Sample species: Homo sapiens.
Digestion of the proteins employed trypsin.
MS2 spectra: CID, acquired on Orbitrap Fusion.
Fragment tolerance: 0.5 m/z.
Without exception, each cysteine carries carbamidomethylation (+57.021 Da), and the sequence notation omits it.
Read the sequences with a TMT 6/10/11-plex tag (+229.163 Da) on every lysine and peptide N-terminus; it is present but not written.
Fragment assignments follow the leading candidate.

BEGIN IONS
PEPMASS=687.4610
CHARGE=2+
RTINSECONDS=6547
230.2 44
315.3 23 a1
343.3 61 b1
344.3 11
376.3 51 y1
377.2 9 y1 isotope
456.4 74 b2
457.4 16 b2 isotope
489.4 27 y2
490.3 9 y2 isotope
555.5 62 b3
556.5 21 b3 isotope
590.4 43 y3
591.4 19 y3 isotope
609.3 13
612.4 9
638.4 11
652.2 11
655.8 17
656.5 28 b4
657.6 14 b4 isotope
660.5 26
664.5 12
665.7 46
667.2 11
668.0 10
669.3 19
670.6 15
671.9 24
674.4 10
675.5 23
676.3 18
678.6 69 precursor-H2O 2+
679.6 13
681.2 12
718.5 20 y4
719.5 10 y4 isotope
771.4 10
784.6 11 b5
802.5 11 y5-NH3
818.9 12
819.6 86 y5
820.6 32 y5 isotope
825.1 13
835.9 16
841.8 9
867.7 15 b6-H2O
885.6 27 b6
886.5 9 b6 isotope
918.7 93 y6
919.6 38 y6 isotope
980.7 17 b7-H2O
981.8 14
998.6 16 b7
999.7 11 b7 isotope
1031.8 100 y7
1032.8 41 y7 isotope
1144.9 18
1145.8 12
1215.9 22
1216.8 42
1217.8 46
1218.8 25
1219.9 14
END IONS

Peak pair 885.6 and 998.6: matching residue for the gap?
They sit 113.0 apart, and that matches leucine or isoleucine (L/I) (residue mass 113.1).

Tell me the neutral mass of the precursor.
1372.907 Da, calculated as (m/z − 1.00728) × 2.

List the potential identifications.
IIVTQTIK (99%)

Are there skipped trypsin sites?
No.